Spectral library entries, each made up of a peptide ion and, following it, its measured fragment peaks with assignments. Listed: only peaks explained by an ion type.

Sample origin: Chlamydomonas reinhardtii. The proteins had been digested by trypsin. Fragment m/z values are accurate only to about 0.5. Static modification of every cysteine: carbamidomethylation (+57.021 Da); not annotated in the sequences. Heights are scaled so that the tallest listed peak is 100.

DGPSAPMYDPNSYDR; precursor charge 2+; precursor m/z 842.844
  m/z 410.2 RelativeIntensity 21 label b5-18
  m/z 428.2 RelativeIntensity 13 label b5
  m/z 507.3 RelativeIntensity 4 label b6-18
  m/z 629.4 RelativeIntensity 13 label y10^2+
  m/z 751.4 RelativeIntensity 14 label y6
  m/z 752.6 RelativeIntensity 3 label y6 13C
  m/z 757.1 RelativeIntensity 16 label y13^2+
  m/z 866.4 RelativeIntensity 12 label y7
  m/z 934.4 RelativeIntensity 6 label b9
  m/z 1029.6 RelativeIntensity 7 label y8
  m/z 1030.4 RelativeIntensity 4 label y8 13C
  m/z 1160.5 RelativeIntensity 4 label y9
  m/z 1257.6 RelativeIntensity 100 label y10
  m/z 1258.6 RelativeIntensity 44 label y10 13C
  m/z 1328.7 RelativeIntensity 3 label y11
ID confidence: confident

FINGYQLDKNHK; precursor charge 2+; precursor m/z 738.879
  m/z 526.4 RelativeIntensity 13 label y4
  m/z 609.0 RelativeIntensity 24 label y10^2+
  m/z 641.4 RelativeIntensity 12 label y5
  m/z 730.0 RelativeIntensity 100 label prec-18^2+
  m/z 882.4 RelativeIntensity 8 label y7
ID confidence: confident

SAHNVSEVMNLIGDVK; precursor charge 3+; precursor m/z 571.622
  m/z 246.2 RelativeIntensity 14 label y2
  m/z 361.2 RelativeIntensity 15 label y3
  m/z 379.9 RelativeIntensity 7 label y7^2+
  m/z 412.9 RelativeIntensity 36 label b8^2+
  m/z 418.2 RelativeIntensity 77 label y4
  m/z 419.3 RelativeIntensity 13 label y4 13C
  m/z 445.4 RelativeIntensity 27 label y8^2+
  m/z 478.4 RelativeIntensity 43 label b9^2+
  m/z 494.9 RelativeIntensity 15 label y9^2+
  m/z 509.1 RelativeIntensity 8 label b5
  m/z 531.3 RelativeIntensity 100 label y5
  m/z 532.3 RelativeIntensity 15 label y5 13C
  m/z 535.4 RelativeIntensity 38 label b10^2+
  m/z 559.4 RelativeIntensity 12 label y10^2+
  m/z 579.2 RelativeIntensity 12 label b6-17
  m/z 591.8 RelativeIntensity 60 label b11^2+
  m/z 644.4 RelativeIntensity 31 label y6
  m/z 645.5 RelativeIntensity 8 label y6 13C
  m/z 648.5 RelativeIntensity 62 label b12^2+
  m/z 677.1 RelativeIntensity 24 label b13^2+
  m/z 725.5 RelativeIntensity 28 label b14-18^2+ or b7
  m/z 734.5 RelativeIntensity 32 label b14^2+
  m/z 741.5 RelativeIntensity 10 label y7-17
  m/z 758.5 RelativeIntensity 52 label y7
  m/z 759.4 RelativeIntensity 19 label y7 13C
  m/z 784.1 RelativeIntensity 21 label b15^2+
  m/z 824.4 RelativeIntensity 31 label b8
  m/z 825.4 RelativeIntensity 10 label b8 13C
  m/z 889.5 RelativeIntensity 18 label y8
  m/z 890.5 RelativeIntensity 11 label y8 13C
ID confidence: confident

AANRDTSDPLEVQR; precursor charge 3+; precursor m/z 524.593
  m/z 303.2 RelativeIntensity 6 label y2
  m/z 371.3 RelativeIntensity 100 label y6^2+
  m/z 402.2 RelativeIntensity 21 label y3
  m/z 416.3 RelativeIntensity 41 label b8^2+
  m/z 428.8 RelativeIntensity 19 label y7^2+
  m/z 531.3 RelativeIntensity 19 label y4
  m/z 532.3 RelativeIntensity 7 label y4 13C
  m/z 585.9 RelativeIntensity 31 label b11^2+
  m/z 644.3 RelativeIntensity 9 label y5
  m/z 715.5 RelativeIntensity 10 label y12^2+
  m/z 716.4 RelativeIntensity 11 label b7
  m/z 741.5 RelativeIntensity 23 label y6
  m/z 742.6 RelativeIntensity 9 label y6 13C
  m/z 813.4 RelativeIntensity 5 label b8-18
  m/z 831.4 RelativeIntensity 38 label b8
  m/z 832.4 RelativeIntensity 14 label b8 13C
ID confidence: confident